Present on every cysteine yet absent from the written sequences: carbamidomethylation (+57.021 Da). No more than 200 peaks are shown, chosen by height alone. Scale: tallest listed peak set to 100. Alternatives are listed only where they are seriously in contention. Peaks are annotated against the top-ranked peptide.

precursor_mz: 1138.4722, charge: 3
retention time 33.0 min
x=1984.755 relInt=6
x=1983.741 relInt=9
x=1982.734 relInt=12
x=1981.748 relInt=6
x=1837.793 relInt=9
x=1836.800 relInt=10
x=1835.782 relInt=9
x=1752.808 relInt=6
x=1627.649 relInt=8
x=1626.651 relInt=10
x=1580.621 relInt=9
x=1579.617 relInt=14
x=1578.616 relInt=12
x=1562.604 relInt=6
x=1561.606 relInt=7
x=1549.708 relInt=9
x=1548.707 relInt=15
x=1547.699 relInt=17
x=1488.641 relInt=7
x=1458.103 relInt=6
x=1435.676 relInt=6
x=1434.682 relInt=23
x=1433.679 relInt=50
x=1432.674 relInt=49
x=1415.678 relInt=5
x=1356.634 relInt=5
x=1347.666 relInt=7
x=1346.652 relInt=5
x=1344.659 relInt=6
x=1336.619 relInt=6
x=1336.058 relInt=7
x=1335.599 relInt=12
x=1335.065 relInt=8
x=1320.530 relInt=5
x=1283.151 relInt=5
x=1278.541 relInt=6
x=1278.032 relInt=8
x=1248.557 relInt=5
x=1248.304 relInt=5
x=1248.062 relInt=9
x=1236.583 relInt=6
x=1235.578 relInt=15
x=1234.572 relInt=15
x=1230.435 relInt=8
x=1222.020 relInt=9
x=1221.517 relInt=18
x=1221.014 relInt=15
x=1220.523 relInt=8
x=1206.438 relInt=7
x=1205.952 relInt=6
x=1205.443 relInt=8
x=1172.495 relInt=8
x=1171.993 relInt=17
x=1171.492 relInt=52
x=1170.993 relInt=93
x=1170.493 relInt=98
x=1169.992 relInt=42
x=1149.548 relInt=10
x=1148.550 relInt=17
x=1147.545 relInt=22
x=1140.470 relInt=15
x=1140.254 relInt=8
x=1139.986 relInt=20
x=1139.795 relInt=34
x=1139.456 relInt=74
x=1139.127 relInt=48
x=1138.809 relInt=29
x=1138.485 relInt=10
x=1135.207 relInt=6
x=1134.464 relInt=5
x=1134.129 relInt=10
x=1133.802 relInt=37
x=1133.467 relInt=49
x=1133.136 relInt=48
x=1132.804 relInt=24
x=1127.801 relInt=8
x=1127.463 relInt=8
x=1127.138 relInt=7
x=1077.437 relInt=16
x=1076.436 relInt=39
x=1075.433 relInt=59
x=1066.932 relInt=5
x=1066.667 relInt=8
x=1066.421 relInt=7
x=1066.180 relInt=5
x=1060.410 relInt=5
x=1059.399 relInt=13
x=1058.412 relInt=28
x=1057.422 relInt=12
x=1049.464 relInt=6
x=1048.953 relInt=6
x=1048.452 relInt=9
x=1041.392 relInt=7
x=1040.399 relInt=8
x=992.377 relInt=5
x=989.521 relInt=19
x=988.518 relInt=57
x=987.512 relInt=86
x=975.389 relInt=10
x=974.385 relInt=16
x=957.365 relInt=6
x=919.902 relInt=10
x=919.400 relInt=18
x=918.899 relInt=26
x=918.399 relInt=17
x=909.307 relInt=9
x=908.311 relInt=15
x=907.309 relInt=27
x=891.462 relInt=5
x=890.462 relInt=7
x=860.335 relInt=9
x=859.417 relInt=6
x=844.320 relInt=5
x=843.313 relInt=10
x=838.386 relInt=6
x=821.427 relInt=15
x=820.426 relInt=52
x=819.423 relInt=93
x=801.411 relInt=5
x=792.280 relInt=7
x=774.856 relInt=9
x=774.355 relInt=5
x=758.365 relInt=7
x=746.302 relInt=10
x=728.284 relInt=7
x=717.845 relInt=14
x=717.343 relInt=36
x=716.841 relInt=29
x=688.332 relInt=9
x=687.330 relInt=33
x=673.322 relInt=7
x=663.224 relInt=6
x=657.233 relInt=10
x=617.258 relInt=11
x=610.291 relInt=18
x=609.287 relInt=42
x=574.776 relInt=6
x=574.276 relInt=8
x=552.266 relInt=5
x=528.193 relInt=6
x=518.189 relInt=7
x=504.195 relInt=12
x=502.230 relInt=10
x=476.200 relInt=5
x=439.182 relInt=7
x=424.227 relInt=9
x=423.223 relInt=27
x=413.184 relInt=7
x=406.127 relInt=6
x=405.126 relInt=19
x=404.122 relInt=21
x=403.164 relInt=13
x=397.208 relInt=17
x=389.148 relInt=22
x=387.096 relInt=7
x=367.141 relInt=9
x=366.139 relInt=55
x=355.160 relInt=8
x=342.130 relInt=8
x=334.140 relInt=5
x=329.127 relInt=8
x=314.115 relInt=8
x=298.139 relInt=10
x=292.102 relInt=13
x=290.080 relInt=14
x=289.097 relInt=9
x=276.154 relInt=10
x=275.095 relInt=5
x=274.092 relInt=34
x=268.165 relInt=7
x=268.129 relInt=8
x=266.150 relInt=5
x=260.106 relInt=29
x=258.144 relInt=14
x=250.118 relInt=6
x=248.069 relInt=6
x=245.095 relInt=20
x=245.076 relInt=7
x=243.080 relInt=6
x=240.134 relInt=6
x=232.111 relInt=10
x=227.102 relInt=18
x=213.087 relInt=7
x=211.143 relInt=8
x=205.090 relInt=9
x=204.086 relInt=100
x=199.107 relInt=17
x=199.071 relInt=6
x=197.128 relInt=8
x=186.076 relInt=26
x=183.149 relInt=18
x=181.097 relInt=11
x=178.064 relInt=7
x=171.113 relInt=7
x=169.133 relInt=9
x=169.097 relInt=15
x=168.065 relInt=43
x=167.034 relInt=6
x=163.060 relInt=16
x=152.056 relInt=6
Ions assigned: 276.154 y2 +EK, 423.223 y3 +F, 552.266 y4 +E, 609.287 y5 +G, 819.423 y7 +PI, 890.462 y8 +A, 987.512 y9 +P, 1147.545 y10 +C, 574.276 y10++, 1234.572 y11 +S, 1432.674 y13 +PT, 716.841 y13++, 1547.699 y14 +D, 774.355 y14++, 838.386 y15++ +Q, 1835.782 y16 +C, 918.399 y16++, 1169.992 y20++, 1220.523 y21++ +T, 260.106 b2 +VC, 389.148 b3 +E, 502.230 b4 +L, 617.258 b5 +D, 746.302 b6 +E, 860.335 b7 +N, 974.385 b8 +N, 1075.433 b9 +T, 1578.616 b13, 1981.748 b16 +CQD, 258.144 y2-H2O, 801.411 y7-H2O, 728.284 b6-H2O, 843.313 b7-NH3, 957.365 b8-NH3, 1057.422 b9-H2O, 1058.412 b9-NH3, 1561.606 b13-NH3, 232.111 a2, 1132.804 precursor-NH3+++, 169.097 int. PA, 171.113 int. IG, 181.097 int. TP-H2O, 183.149 int. PI-CO, 199.107 int. TP, 211.143 int. PI, 213.087 int. DP, 245.076 int. DE, 245.095 int. PM[+15.9949], 248.069 int. SC, 266.150 int. PAP, 268.165 int. PIG, 289.097 int. CQ, 290.080 int. CE, 329.127 int. CPA, 334.140 int. GEF, 397.208 int. PIGE, 403.164 int. CEL, 404.122 int. CQD, 405.126 int. PM[+15.9949]C, 504.195 int. PM[+15.9949]CV, 518.189 int. CELD, 673.322 int. PIGEFE, 792.280 int. PM[+15.9949]CVCQ, 406.127 int. PM[+15.9949]C 13C, 424.227 y3 13C, 574.776 y10++ 13C, 610.291 y5 13C, 717.343 y13++ 13C, 717.845 y13++ 13C2, 774.856 y14++ 13C, 820.426 y7 13C, 821.427 y7 13C2, 844.320 b7-NH3 13C, 891.462 y8 13C, 918.899 y16++ 13C, 919.400 y16++ 13C2, 919.902 y16++ 13C3, 975.389 b8 13C, 988.518 y9 13C, 989.521 y9 13C2, 1076.436 b9 13C, 1077.437 b9 13C2, 1133.136 precursor-NH3+++ 13C, 1133.467 precursor-NH3+++ 13C2, 1133.802 precursor-NH3+++ 13C3, 1148.550 y10 13C, 1149.548 y10 13C2, 1170.493 y20++ 13C, 1170.993 y20++ 13C2, 1171.492 y20++ 13C3, 1235.578 y11 13C, 1236.583 y11 13C2, 1433.679 y13 13C, 1434.682 y13 13C2, 1435.676 y13 13C3, 1548.707 y14 13C, 1549.708 y14 13C2, 1562.604 b13-NH3 13C, 1579.617 b13 13C, 1580.621 b13 13C2, 1836.800 y16 13C, 1837.793 y16 13C2
Peptide call: VCELDENNTPM[+15.9949]CVCQDPTSCPAPIGEFEK (prob. 0.99)
Modifications: oxidation on M11; Chemical formula: C139H217N37O53S5; Calculated mass: 3412.4026 Da; Precursor mass error: -2.3 ppm; Explained intensity: 62%; Bonds covered: 21 of 28; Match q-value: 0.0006; Observed mass: 3412.395 Da; Residues the ladder does not order: V1-C2, P10-V13, P17-T18, P23-I24, E28-K29

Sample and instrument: Proteolysis was carried out with trypsin. Fragmentation mode: HCD.